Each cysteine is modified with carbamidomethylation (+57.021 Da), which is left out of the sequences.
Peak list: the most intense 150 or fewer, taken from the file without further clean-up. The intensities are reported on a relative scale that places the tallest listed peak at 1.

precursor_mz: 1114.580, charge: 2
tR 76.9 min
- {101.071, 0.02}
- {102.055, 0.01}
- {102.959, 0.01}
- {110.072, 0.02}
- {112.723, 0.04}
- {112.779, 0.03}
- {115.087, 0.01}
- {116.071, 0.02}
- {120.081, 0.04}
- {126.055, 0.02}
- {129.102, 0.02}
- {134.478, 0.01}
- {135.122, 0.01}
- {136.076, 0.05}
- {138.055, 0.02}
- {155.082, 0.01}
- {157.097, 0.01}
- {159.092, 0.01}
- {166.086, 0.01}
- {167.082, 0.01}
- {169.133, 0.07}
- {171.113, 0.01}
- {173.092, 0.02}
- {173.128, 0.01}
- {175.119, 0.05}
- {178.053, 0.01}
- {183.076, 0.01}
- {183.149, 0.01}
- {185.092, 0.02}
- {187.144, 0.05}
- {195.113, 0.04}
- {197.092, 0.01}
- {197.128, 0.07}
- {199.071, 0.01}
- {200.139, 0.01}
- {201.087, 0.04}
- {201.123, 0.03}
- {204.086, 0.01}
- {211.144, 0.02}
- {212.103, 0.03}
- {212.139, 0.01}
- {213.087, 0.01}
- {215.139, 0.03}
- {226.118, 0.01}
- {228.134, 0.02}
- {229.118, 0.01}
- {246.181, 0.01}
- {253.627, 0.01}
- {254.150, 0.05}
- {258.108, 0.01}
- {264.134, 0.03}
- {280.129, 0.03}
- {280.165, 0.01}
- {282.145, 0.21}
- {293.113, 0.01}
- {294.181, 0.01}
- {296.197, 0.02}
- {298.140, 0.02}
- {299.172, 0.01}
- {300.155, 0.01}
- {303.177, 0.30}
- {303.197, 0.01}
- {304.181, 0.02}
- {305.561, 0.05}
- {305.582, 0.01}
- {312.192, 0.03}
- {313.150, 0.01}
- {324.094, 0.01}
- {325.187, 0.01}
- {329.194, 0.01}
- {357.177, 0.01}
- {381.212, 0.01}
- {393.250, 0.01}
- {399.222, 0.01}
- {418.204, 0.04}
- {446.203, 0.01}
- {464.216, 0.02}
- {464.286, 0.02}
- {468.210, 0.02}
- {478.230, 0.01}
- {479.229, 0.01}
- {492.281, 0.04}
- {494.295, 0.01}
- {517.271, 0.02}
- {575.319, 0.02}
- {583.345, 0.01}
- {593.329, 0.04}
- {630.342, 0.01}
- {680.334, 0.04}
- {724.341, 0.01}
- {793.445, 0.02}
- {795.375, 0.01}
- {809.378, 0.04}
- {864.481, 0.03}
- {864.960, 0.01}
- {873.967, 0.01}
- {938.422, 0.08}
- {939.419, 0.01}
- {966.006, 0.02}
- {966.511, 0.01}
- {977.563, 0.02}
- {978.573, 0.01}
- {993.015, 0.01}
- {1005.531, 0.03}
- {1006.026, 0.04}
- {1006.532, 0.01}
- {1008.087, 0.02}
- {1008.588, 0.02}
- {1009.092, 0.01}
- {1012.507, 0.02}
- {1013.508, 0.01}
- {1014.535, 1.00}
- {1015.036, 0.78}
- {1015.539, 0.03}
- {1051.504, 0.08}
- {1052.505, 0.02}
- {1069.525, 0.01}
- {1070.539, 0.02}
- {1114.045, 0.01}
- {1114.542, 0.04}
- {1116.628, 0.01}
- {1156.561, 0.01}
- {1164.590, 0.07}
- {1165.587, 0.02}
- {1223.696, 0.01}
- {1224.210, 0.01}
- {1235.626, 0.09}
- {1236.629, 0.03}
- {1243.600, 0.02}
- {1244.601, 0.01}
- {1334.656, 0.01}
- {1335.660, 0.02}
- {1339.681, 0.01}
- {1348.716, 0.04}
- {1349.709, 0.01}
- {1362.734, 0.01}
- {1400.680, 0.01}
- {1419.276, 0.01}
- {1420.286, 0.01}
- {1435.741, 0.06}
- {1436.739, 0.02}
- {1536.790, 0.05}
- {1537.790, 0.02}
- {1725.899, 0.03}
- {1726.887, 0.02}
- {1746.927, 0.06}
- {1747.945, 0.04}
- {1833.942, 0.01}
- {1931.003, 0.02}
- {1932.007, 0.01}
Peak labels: [(101.07, "imm Q"), (102.06, "a1"), (136.08, "imm Y"), (157.10, "internal PS-CO"), (167.08, "internal PS-H2O"), (173.09, "a2"), (173.13, "internal SL-CO"), (175.12, "y1"), (183.08, "b2-H2O"), (183.15, "internal PL-CO"), (185.09, "internal PS"), (187.14, "internal LT-CO"), (195.11, "internal PP"), (197.13, "internal LT-H2O"), (201.09, "b2"), (201.12, "internal SL"), (211.14, "internal PL"), (215.14, "internal LT"), (264.13, "internal PPS-H2O"), (280.13, "b3-H2O"), (282.15, "internal PPS"), (293.11, "internal EY"), (294.18, "internal PLT-H2O"), (298.14, "b3"), (303.18, "y2"), (304.18, "y2 13C"), (312.19, "internal PLT"), (399.22, "internal SPLT"), (418.20, "y3"), (464.22, "b5-H2O"), (492.28, "internal PPSPL"), (517.27, "y4"), (583.35, "internal PLTSLA"), (593.33, "internal PPSPLT"), (680.33, "y5"), (809.38, "y6"), (864.96, "y15-H2O^2+"), (873.97, "y15^2+"), (938.42, "y7"), (939.42, "y7 13C"), (966.01, "y17^2+"), (966.51, "y17^2+ 13C"), (1005.53, "y18-H2O^2+"), (1006.03, "y18-H2O^2+ 13C"), (1006.53, "y18-H2O^2+ 13C2"), (1014.54, "y18^2+"), (1015.04, "y18^2+ 13C"), (1015.54, "y18^2+ 13C2"), (1051.50, "y8"), (1052.51, "y8 13C"), (1164.59, "y9"), (1165.59, "y9 13C"), (1235.63, "y10"), (1236.63, "y10 13C"), (1348.72, "y11"), (1349.71, "y11 13C"), (1435.74, "y12"), (1436.74, "y12 13C"), (1536.79, "y13"), (1537.79, "y13 13C"), (1746.93, "y15"), (1747.95, "y15 13C"), (1833.94, "y16"), (1931.00, "y17"), (1932.01, "y17 13C")]
Proposed sequence: EAPPSPLTSLALLEEYVDQR
Probability correct: 0.99
Formula: C99H158N24O34
Theoretical neutral mass: 2227.1372 Da
Organism: Mus musculus
Precursor neutral mass: 2227.145 Da
Residues the ladder does not order: E1-A2, P6-L7

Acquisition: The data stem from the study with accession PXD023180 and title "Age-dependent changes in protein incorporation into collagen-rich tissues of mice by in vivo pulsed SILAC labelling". The sample was obtained from Mus musculus. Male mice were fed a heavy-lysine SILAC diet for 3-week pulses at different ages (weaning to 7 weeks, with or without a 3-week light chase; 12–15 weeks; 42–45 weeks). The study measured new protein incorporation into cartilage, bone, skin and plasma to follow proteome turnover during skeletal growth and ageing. The sample: treatment: pulsed SILAC heavy lysine diet. Proteins were digested with trypsin. Ions fragmented via HCD.